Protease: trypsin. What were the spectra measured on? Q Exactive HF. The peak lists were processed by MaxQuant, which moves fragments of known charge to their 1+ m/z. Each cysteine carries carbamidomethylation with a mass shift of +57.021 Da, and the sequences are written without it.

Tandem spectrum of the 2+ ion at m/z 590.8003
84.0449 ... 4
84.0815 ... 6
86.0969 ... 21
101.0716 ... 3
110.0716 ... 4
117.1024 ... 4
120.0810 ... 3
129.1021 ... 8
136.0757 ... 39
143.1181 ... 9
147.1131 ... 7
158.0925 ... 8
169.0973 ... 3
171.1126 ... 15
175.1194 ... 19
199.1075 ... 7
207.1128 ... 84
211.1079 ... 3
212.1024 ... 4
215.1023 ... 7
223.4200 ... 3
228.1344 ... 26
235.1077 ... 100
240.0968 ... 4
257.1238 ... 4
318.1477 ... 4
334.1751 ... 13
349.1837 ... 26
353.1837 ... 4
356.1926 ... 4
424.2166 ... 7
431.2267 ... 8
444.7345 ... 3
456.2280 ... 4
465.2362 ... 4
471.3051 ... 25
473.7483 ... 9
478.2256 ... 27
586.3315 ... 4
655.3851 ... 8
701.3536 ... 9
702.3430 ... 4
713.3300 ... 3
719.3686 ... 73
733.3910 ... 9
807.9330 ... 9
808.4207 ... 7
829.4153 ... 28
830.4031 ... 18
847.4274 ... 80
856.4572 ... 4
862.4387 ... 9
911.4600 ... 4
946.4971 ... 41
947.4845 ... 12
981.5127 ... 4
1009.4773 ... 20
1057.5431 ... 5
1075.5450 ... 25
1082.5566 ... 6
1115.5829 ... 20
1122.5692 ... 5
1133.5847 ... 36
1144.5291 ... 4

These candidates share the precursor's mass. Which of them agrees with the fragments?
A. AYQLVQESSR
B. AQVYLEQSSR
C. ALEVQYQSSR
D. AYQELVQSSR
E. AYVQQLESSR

E, that is, AYVQQLESSR. How many b and y ions match? 7 for A, 4 for B, 2 for C, 5 for D and 10 for E.

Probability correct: 0.99
Fragment assignments:
mz,ion
175.1194,y1
349.1837,y3
478.2256,y4
719.3686,y6
847.4274,y7
424.2166,y7++
946.4971,y8
473.7483,y8++
235.1077,b2
334.1751,b3
158.0925,y1-NH3
701.3536,y6-H2O
702.3430,y6-NH3
829.4153,y7-H2O
830.4031,y7-NH3
465.2362,y8-NH3++
207.1128,a2
228.1344,VQ internal
257.1238,QQ internal
356.1926,VQQ internal
84.0449,E-H2O immonium
86.0969,L/I immonium
101.0716,Q immonium
136.0757,Y immonium